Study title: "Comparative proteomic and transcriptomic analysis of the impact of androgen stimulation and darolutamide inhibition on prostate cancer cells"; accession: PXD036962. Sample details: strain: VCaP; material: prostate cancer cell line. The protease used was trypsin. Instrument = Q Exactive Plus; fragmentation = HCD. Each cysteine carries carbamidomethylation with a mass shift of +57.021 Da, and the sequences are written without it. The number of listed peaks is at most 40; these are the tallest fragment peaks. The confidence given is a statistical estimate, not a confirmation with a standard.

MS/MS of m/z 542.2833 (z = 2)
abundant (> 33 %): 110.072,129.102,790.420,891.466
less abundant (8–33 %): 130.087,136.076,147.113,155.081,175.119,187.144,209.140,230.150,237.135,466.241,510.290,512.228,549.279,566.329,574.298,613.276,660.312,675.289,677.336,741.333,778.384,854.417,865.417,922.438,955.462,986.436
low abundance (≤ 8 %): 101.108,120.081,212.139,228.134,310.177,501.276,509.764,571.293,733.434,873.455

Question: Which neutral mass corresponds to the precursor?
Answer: The value is 1082.552 Da, the product of (m/z − 1.00728) and 2.

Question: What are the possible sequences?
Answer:
* KTIQM(ox)GSFR (confident)

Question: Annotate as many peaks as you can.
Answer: y8-CH4SO 891.466, y7-CH4SO 790.420, y6-CH4SO 677.336, y7 854.417, y4 466.241, y6 741.333, y8 955.462, y1 175.119, y5-CH4SO 549.279, b2 230.150, y5 613.276, b2-H2O 212.139, immonium F 120.081, a1 101.108